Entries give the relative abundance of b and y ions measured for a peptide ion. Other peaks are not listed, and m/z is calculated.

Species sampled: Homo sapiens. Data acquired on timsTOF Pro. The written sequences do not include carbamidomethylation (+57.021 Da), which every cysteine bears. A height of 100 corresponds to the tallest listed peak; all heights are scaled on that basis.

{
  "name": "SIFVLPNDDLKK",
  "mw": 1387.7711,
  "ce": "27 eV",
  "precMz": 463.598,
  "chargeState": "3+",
  "peak_list": [[388.2918, 50, "y3"], [415.2243, 100, "y7++"], [503.3188, 54, "y4"], [521.3006, 60, "y9++"], [594.8348, 47, "y10++"], [732.3887, 33, "y6"], [829.4414, 45, "y7"], [942.5255, 24, "y8"], [1041.5939, 34, "y9"]]
}

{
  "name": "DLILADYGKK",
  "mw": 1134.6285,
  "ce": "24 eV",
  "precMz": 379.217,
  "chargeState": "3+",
  "peak_list": [[332.2292, 100, "y3"], [341.1819, 67, "y6++"], [495.2687, 87, "b9++"], [610.3195, 58, "y5"], [681.3566, 77, "y6"], [794.4407, 35, "y7"]]
}

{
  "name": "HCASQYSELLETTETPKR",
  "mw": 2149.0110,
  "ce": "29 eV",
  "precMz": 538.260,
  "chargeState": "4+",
  "peak_list": [[251.1608, 89, "y4++"], [298.0968, 52, "b2"], [366.2060, 53, "y6++"], [369.1339, 17, "b3"], [374.1476, 48, "b6++"], [400.2667, 44, "y3"], [416.7298, 37, "y7++"], [417.6636, 60, "b7++"], [456.1660, 52, "b4"], [481.2511, 30, "y8++"], [501.3144, 46, "y4"], [537.7931, 43, "y9++"], [584.2245, 32, "b5"], [630.3569, 70, "y5"], [658.8564, 16, "y11++"], [659.7902, 5, "b11++"], [702.3724, 25, "y12++"], [731.4046, 100, "y6"], [747.2879, 22, "b6"], [783.9041, 23, "y13++"], [832.4523, 78, "y7"], [961.4949, 41, "y8"], [963.3625, 68, "b8"], [1074.5790, 11, "y9"], [1076.4465, 53, "b9"]]
}

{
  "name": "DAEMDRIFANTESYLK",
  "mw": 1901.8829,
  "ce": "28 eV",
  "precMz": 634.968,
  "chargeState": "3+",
  "peak_list": [[316.1139, 72, "b3"], [510.2922, 83, "y4"], [582.2611, 68, "b10++"], [718.2825, 84, "b6"], [728.8752, 64, "y12++"], [740.3825, 11, "y6"], [794.3954, 76, "y13++"], [831.3665, 52, "b7"], [854.4254, 35, "y7"], [858.9167, 100, "y14++"], [925.4625, 52, "y8"], [978.4349, 59, "b8"], [1049.4720, 55, "b9"]]
}

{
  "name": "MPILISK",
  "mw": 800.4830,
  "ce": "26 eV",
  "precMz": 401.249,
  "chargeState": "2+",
  "peak_list": [[234.1448, 81, "y2"], [342.1846, 77, "b3"], [347.2289, 100, "y3"], [460.3130, 32, "y4"], [573.3970, 47, "y5"], [670.4498, 68, "y6"]]
}

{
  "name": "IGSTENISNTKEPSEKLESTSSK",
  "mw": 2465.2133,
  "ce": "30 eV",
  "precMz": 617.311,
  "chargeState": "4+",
  "peak_list": [[321.1768, 21, "y3"], [359.1925, 19, "b4"], [422.2245, 22, "y4"], [488.2351, 24, "b5"], [509.2566, 19, "y5"], [596.8064, 100, "y11++"], [602.2780, 33, "b6"], [638.2991, 21, "y6"], [661.3277, 38, "y12++"], [715.3621, 28, "b7"], [725.3752, 26, "y13++"], [729.8572, 28, "b14++"], [751.3832, 59, "y7"], [775.8990, 40, "y14++"], [832.9205, 21, "y15++"], [876.4365, 34, "y16++"], [879.4782, 22, "y8"], [932.9786, 48, "y17++"], [990.0000, 35, "y18++"], [1017.4847, 34, "b10"], [1023.0053, 30, "b19++"], [1054.5214, 35, "y19++"], [1095.5529, 16, "y10"], [1105.0452, 32, "y20++"], [1192.6056, 21, "y11"], [1321.6482, 9, "y12"], [1550.7908, 17, "y14"]]
}

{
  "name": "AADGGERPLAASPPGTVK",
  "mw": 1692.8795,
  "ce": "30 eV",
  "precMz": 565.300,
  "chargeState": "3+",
  "peak_list": [[343.1976, 36, "y7++"], [469.7382, 52, "b10++"], [501.3031, 80, "y5"], [597.3537, 49, "y12++"], [598.3559, 48, "y6"], [657.2951, 35, "b7"], [685.3879, 42, "y7"], [690.3857, 56, "y14++"], [718.8964, 61, "y15++"], [756.4250, 40, "y8"], [776.4099, 100, "y16++"], [811.9285, 46, "y17++"], [827.4622, 33, "y9"], [938.4690, 29, "b10"], [1009.5062, 40, "b11"], [1037.5990, 51, "y11"], [1096.5382, 23, "b12"]]
}

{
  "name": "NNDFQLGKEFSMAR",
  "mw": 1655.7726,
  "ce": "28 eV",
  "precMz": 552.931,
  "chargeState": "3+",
  "peak_list": [[377.1966, 53, "y3"], [463.2317, 100, "y8++"], [464.2286, 73, "y4"], [519.7737, 86, "y9++"], [611.2970, 79, "y5"], [657.3372, 43, "y11++"], [714.8506, 90, "y12++"], [740.3396, 50, "y6"], [925.4560, 80, "y8"], [1038.5400, 67, "y9"]]
}